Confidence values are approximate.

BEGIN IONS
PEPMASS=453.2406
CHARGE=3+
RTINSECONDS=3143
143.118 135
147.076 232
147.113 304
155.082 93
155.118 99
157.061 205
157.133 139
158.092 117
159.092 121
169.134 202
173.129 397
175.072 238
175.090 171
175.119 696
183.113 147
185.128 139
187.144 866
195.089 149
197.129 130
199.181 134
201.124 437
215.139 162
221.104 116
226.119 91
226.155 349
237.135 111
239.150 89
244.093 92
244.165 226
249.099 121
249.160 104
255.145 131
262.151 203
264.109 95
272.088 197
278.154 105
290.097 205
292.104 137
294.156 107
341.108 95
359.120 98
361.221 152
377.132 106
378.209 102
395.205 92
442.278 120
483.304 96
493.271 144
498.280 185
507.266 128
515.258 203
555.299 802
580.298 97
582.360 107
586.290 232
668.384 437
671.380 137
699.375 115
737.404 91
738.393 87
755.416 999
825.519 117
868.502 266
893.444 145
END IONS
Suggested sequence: ISSSDLSLGHVSR (99%)
Modified residues: none | Monoisotopic mass: 1356.6997 Da | Precursor mass error: +0.2 ppm | Explained intensity: 53% | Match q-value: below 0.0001 | Protein: Sedoheptulokinase (SHPK, F6YCD0) | Residues: 388-400 | Taxon: Equus caballus | Order not shown by the fragments: I1-S2, S3-D5
Assigned peaks:
- int(SS-28), 147.076
- int(SS-18), 157.061
- y1-17, 158.092
- a2, 173.129
- int(SS), 175.072
- y1, 175.119
- b2-18, 183.113
- int(GH), 195.089
- b2, 201.124
- int(HV), 237.135
- y2, 262.151
- int(SSD-18), 272.088
- y5^2+, 278.154
- int(SSD), 290.097
- int(GHV), 294.156
- y3, 361.221
- int(SSSD), 377.132
- y7^2+, 378.209
- int(SLGH), 395.205
- y4, 498.280
- y5, 555.299
- y6, 668.384
- y7-18, 737.404
- y7-17, 738.393
- y7, 755.416
- y8, 868.502

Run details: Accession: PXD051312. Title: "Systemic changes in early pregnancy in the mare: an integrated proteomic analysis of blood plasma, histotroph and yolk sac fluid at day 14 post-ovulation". The sample comes from Equus caballus. The enzyme used for digestion was trypsin. Peptide fragmentation: HCD.